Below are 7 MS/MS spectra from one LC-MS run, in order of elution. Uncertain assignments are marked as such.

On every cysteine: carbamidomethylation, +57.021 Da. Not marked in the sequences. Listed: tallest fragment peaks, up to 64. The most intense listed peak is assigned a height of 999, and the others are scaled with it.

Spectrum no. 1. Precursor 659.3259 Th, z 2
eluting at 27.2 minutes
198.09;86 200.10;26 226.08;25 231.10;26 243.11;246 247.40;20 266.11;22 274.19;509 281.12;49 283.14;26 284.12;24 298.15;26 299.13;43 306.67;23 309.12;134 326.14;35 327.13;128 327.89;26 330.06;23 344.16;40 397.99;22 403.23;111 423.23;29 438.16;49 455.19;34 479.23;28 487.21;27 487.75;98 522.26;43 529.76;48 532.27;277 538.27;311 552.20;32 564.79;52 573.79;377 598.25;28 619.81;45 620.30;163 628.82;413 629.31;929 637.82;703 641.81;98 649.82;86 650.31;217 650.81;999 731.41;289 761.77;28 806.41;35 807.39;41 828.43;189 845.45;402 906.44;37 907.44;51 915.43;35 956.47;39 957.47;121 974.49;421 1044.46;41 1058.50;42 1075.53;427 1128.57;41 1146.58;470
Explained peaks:
- y2 +VR, 274.19
- y3 +E, 403.23
- y4 +E, 532.27
- y6 +AK, 731.41
- y7 +N, 845.45
- y7 2+, 423.23
- y8 +E, 974.49
- y8 2+, 487.75
- y9 +T, 1075.53
- y9 2+, 538.27
- y10 +A, 1146.58
- y10 2+, 573.79
- b2 +[Carbamyl]-QA, 243.11
- b3 +T, 344.16
- b8, 915.43
- b9 +E, 1044.46
- y7-NH3, 828.43
- y8-H2O, 956.47
- y8-NH3, 957.47
- y8-NH3 2+, 479.23
- y9-NH3, 1058.50
- y9-NH3 2+, 529.76
- y10-H2O, 1128.57
- y10-H2O 2+, 564.79
- b2-NH3, 226.08
- b3-H2O, 326.14
- b3-NH3, 327.13
- b4-H2O, 455.19
- parent-H2O 2+, 650.31
- parent-NH3 2+, 650.81
- internal-TE, 231.10
Peptide call: [Carbamyl]-QATENAKEEVR - confident, 99%
Elemental formula: C52H88N18O22
Calculated monoisotopic mass: 1316.6321 Da
Precursor neutral mass: 1316.637 Da

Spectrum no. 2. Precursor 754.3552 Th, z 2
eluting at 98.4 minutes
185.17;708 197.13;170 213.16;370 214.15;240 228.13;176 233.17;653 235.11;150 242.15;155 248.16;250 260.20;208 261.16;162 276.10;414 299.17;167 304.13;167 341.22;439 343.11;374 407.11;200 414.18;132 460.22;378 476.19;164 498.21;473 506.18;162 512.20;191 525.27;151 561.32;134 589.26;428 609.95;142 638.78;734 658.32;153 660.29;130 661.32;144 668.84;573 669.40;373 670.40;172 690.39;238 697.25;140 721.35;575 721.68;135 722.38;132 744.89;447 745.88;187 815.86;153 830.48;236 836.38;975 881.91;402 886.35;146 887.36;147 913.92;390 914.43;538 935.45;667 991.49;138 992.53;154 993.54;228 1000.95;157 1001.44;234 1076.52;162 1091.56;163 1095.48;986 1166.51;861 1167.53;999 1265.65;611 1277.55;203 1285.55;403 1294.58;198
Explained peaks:
- y2 +TK, 248.16
- y5 +ALE, 561.32
- y7 +DC, 836.38
- y8 +V, 935.45
- y9 +C, 1095.48
- y10 +A, 1166.51
- y11 +Q, 1294.58
- b2 +IV, 213.16
- b3 +Q, 341.22
- y11-NH3, 1277.55
- y11-H2O 2+, 638.78
- a2, 185.17
- internal-VQA, 299.17
Peptide call: IVQACVDCALETK at M+1 - probable, 90%
Elemental formula: C62H107N17O22S2
Calculated monoisotopic mass: 1505.7218 Da
Precursor neutral mass: 1506.696 Da (M+1 peak)

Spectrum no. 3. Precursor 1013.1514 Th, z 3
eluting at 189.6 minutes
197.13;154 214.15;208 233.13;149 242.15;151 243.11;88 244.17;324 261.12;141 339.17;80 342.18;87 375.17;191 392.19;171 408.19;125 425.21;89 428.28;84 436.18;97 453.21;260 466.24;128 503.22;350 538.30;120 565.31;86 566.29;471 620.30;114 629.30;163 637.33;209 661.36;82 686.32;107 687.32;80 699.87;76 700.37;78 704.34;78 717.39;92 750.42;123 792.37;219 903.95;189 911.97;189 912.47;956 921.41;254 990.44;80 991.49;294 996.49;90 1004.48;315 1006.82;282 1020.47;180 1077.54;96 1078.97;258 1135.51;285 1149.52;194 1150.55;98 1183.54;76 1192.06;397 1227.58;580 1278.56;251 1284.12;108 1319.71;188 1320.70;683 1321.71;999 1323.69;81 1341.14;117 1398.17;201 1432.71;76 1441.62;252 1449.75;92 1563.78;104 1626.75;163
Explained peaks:
- y3 +YQR, 466.24
- y4 +Y, 629.30
- y5 +Y, 792.37
- y6 +E, 921.41
- y7 +V, 1020.47
- y8 +E, 1149.52
- y9 +E, 1278.56
- y10 +Y, 1441.62
- y12 +GK, 1626.75
- y16 2+, 1078.97
- y17 2+ +L, 1135.51
- y18 2+ +L, 1192.06
- y19 2+ +A, 1227.58
- y20 2+ +L, 1284.12
- y21 2+ +N, 1341.14
- y22 2+ +N, 1398.17
- b2 +QL, 242.15
- y15-NH3 2+, 990.44
- y18-NH3 2+, 1183.54
- b3-NH3, 339.17
- b4-NH3, 453.21
- b5-H2O, 565.31
- b5-NH3, 566.29
- b6-NH3, 637.33
- b7-NH3, 750.42
- a2, 214.15
- parent-H2O 3+, 1006.82
- internal-QN, 243.11
- internal-LNN, 342.18
Peptide call: QLNNLALLCQNQGKYEEVEYYYQR at M+1 - likely, 80% / Q[Deamidated]LNNLALLCQNQGKYEEVEYYYQR - unlikely, 10%
Precursor neutral mass: 3036.432 Da (M+1 peak)

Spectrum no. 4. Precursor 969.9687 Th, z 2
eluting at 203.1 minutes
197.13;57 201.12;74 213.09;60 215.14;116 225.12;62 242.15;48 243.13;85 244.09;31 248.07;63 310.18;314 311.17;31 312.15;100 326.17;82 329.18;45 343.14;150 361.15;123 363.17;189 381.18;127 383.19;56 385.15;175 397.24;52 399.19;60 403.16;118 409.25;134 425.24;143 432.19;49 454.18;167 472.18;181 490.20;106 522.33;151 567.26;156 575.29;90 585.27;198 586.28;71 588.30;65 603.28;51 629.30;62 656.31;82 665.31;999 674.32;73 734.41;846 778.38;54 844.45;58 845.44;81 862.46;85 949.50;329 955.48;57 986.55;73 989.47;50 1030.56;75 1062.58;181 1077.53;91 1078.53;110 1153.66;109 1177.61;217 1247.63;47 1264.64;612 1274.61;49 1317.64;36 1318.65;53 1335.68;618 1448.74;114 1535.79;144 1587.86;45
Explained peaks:
- y2 +YK, 310.18
- y3 +V, 409.25
- y4 +L, 522.33
- y6 +PD, 734.41
- y7 +Q, 862.46
- y8 +S, 949.50
- y9 +L, 1062.58
- y10 +D, 1177.61
- y11 +S, 1264.64
- y12 +A, 1335.68
- y14 +SL, 1535.79
- b2 +EL, 243.13
- b3 +C, 403.16
- b4 +S, 490.20
- b5 +L, 603.28
- b6 +A, 674.32
- b9 +SDL, 989.47
- y7-H2O, 844.45
- y7-NH3, 845.44
- y12-NH3, 1318.65
- b2-H2O, 225.12
- b3-H2O, 385.15
- b4-H2O, 472.18
- b5-H2O, 585.27
- b6-H2O, 656.31
- a2, 215.14
- a5, 575.29
- internal-SL, 201.12
- internal-PD, 213.09
- internal-CS, 248.07
- internal-LSQ-H2O, 311.17
- internal-PDL, 326.17
- internal-LSQ, 329.18
- internal-LCS-H2O, 343.14
- internal-LCS, 361.15
- internal-PDLV, 425.24
- internal-CSLA, 432.19
- internal-PDLVY, 588.30
Peptide call: ELCSLASDLSQPDLVYK at M+1 - probable, 90%
Elemental formula: C84H136N20O30S
Calculated monoisotopic mass: 1936.9452 Da
Precursor neutral mass: 1937.923 Da (M+1 peak)

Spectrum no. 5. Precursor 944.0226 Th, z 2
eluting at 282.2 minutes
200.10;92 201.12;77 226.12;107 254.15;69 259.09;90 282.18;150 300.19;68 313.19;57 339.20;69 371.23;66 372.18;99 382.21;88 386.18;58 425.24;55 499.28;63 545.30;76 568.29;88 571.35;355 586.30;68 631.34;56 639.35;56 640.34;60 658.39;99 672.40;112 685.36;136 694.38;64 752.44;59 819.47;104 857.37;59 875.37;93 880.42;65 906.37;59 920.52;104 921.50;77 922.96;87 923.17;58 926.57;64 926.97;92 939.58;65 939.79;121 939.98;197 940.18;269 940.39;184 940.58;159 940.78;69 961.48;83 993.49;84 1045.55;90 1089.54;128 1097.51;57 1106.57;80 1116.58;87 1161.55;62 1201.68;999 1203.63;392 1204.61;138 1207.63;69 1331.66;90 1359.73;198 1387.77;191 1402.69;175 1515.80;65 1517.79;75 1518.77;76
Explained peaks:
- y5, 571.35
- y6 +T, 672.40
- y7 +F, 819.47
- y8 +T, 920.52
- y11 +PAL, 1201.68
- y12 +W, 1387.77
- y12 2+, 694.38
- y13 +Q, 1515.80
- b3 +VSI, 300.19
- b4 +A, 371.23
- b5 +Q, 499.28
- b6 +W, 685.36
- b3-H2O, 282.18
- internal-IAQ, 313.19
- internal-AQW, 386.18
- internal-PLVD, 425.24
- internal-PALTFT, 631.34
Peptide call: VSIAQWPALTFTPLVDK at M+1 - probable, 90%
Elemental formula: C90H140N20O24
Calculated monoisotopic mass: 1885.0349 Da
Precursor neutral mass: 1886.031 Da (M+1 peak)

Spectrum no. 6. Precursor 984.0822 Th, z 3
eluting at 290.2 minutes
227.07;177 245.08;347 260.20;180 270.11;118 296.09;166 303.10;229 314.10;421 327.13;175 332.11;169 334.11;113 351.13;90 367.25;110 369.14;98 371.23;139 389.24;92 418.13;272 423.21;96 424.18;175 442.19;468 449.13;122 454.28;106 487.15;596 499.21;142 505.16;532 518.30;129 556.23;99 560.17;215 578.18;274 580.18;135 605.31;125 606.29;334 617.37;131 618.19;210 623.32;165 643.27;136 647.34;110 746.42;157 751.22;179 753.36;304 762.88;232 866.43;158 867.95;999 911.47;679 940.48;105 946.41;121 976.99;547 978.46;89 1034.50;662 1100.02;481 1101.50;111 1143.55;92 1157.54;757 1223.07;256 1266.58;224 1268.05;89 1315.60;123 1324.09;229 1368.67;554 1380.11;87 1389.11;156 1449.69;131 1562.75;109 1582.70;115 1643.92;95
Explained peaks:
- y2 +LK, 260.20
- y3 +E, 389.24
- y5 +GC, 606.29
- y6 +F, 753.36
- y9 +NYL, 1143.55
- y11 +PQ, 1368.67
- y12 2+ +R, 762.88
- y14 2+ +PL, 867.95
- y15 2+ +S, 911.47
- y16 2+ +M, 976.99
- y17 2+ +D, 1034.50
- y18 2+ +M, 1100.02
- y19 2+ +D, 1157.54
- y20 2+ +M, 1223.07
- y21 2+ +S, 1266.58
- y22 2+ +D, 1324.09
- y3-H2O, 371.23
- y23-NH3 2+, 1380.11
- internal-ED-H2O, 227.07
- internal-ED, 245.08
- internal-EDS-H2O, 314.10
- internal-EDS, 332.11
- internal-DSM, 334.11
- internal-PLR, 367.25
- internal-DSMD, 449.13
- internal-SPLR, 454.28
Peptide call: [Carbamyl]-MEDSMDMDMSPLRPQNYLFGCELK - probable, 90%
Elemental formula: C123H192N32O42S5
Calculated monoisotopic mass: 2949.2475 Da
Precursor neutral mass: 2949.225 Da

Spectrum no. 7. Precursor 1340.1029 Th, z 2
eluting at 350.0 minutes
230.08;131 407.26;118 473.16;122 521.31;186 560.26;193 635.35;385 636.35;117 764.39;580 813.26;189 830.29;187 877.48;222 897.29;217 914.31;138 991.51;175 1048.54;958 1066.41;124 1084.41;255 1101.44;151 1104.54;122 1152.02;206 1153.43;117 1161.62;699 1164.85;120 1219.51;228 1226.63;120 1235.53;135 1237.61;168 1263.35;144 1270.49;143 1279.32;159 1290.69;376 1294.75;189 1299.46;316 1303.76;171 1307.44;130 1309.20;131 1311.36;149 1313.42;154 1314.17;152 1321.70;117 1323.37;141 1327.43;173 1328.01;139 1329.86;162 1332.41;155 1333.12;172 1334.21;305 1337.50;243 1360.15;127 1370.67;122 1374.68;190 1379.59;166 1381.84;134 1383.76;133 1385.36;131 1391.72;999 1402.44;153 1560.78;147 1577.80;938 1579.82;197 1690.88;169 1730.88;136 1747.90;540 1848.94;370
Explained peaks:
- y3 +FLK, 407.26
- y4 +N, 521.31
- y5 +N, 635.35
- y6 +E, 764.39
- y7 +I, 877.48
- y8 +N, 991.51
- y9 +G, 1048.54
- y10 +L, 1161.62
- y12 +TE, 1391.72
- y13 +W, 1577.80
- y14 +L, 1690.88
- y15 +G, 1747.90
- y16 +T, 1848.94
- b2 +DN, 230.08
- b4 +EN, 473.16
- b7 +DNQ, 830.29
- b10 +TGL, 1101.44
- y12-NH3, 1374.68
- y13-NH3, 1560.78
- y15-NH3, 1730.88
- b7-NH3, 813.26
- b8-NH3, 914.31
- b10-NH3, 1084.41
- b11-NH3, 1270.49
Peptide call: DNENDNQTGLWTELGNIENNFLK at M+1 - probable, 90%
Elemental formula: C114H172N32O43
Calculated monoisotopic mass: 2677.2256 Da
Precursor neutral mass: 2678.191 Da (M+1 peak)

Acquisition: Sample from Homo sapiens. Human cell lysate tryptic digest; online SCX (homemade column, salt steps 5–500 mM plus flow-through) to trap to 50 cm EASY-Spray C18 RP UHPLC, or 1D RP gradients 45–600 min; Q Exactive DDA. Enzymatic digestion was performed using trypsin. Fragmentation = HCD.